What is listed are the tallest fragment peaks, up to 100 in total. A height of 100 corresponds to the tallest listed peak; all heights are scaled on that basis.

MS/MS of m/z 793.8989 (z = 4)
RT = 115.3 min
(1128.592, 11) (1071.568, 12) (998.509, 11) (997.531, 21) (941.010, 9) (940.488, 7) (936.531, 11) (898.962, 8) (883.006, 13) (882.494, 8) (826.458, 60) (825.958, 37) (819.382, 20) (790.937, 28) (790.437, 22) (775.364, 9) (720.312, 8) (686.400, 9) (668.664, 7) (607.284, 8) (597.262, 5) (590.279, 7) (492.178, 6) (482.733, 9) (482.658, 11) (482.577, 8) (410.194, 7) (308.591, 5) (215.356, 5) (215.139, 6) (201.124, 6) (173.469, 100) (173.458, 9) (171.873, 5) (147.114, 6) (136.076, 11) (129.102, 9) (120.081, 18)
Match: TSK(cm)ETDVVNFDDIASSENLLHLTANRPK
Match confidence: 35%
Precursor neutral mass: 3171.566 Da
Fragment assignments: {"120.081": "immonium F", "129.102": "y1-18", "147.114": "y1", "410.194": "b7^2", "492.178": "int NFDD", "590.279": "b10^2", "686.400": "y6", "720.312": "b6", "790.437": "y14^2", "790.937": "y14^2 isotope", "819.382": "b7", "825.958": "y15^2", "826.458": "y15^2 isotope", "882.494": "y16^2", "997.531": "y18^2"}

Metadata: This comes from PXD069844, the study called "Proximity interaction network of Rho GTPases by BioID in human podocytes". Sample organism: Homo sapiens. Conditions of this sample: material: immortalized podocytes, streptavidin pulldown; treatment: BioID bait Cdc42; genotype: wild type. Proteins were subjected to digestion with trypsin. What were the spectra measured on? Orbitrap Fusion.